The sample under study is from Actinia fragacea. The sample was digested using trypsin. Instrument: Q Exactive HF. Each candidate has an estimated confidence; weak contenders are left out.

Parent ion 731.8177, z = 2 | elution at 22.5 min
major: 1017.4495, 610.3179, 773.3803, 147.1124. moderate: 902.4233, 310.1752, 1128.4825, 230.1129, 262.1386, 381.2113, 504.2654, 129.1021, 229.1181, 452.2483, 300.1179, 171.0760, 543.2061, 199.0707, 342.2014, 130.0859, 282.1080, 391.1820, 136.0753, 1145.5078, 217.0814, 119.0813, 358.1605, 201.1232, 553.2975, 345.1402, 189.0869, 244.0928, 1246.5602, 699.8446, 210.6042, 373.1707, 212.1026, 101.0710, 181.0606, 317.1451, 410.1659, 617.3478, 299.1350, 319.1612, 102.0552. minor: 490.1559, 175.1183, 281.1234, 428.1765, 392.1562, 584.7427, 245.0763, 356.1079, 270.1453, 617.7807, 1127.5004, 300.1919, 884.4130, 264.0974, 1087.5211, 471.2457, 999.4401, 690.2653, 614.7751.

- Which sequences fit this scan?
  ESTQDEYGTAAYK, high, 99%

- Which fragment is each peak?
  {"147.1124": "y1", "310.1752": "y2", "381.2113": "y3", "452.2483": "y4", "553.2975": "y5", "610.3179": "y6", "773.3803": "y7", "902.4233": "y8", "1017.4495": "y9", "1145.5078": "y10", "1246.5602": "y11", "217.0814": "b2", "129.1021": "y1-H2O", "130.0859": "y1-NH3", "884.4130": "y8-H2O", "999.4401": "y9-H2O", "1127.5004": "y10-H2O", "1128.4825": "y10-NH3", "614.7751": "y11-H2O^2+", "199.0707": "b2-H2O", "300.1179": "b3-H2O", "428.1765": "b4-H2O", "543.2061": "b5-H2O", "102.0552": "a1", "189.0869": "a2", "212.1026": "internal TQ-H2O", "230.1129": "internal TQ", "244.0928": "internal QD", "245.0763": "internal DE", "299.1350": "internal STQ-H2O", "317.1451": "internal STQ", "345.1402": "internal TQD", "101.0710": "Imm-Q", "136.0753": "Imm-Y"}